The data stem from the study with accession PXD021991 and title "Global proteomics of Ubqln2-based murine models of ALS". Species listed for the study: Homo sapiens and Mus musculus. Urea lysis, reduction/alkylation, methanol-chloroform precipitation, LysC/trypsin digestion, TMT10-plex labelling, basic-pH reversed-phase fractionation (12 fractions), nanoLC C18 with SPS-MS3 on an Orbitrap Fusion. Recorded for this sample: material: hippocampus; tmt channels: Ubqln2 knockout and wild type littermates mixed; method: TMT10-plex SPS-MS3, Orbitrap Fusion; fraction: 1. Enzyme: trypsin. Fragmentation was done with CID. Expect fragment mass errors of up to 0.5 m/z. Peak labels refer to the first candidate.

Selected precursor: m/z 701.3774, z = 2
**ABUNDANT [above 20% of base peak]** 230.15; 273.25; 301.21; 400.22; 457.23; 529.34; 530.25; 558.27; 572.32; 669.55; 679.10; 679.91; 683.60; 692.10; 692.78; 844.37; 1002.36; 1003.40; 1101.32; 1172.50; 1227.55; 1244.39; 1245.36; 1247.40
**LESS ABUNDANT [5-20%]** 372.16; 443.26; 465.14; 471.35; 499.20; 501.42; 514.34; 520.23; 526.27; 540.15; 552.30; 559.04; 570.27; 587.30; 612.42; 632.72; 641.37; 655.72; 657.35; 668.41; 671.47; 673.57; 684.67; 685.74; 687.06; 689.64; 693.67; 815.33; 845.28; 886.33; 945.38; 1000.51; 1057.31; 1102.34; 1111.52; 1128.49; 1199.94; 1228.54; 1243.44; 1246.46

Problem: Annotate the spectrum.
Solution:
| m/z | ion |
|---|---|
| 587.30 | y6 |
| 844.37 | y8 +PC[+57.0215] |
| 945.38 | y9 +T |
| 1002.36 | y10 +G |
| 1101.32 | y11 +V |
| 301.21 | b1 +[+229.1629]-A |
| 400.22 | b2 +V |
| 457.23 | b3 +G |
| 558.27 | b4 +T |
| 815.33 | b6 +PC[+57.0215] |
| 886.33 | b7 +A |
| 1000.51 | b8 +N |
| 1128.49 | b10 +GA |
| 1227.55 | b11 +V |
| 499.20 | y5-NH3 |
| 570.27 | y6-NH3 |
| 540.15 | b4-H2O |
| 1111.52 | b10-NH3 |
| 273.25 | a1 |
| 372.16 | a2 |
| 692.78 | precursor-H2O^2 |
| 845.28 | y8 isotope |
| 1003.40 | y10 isotope |
| 1102.34 | y11 isotope |
| 1228.54 | b11 isotope |

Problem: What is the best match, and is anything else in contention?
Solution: [+229.1629]-AVGTPC[+57.0215]ANGAVR, near certain

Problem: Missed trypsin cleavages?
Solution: None.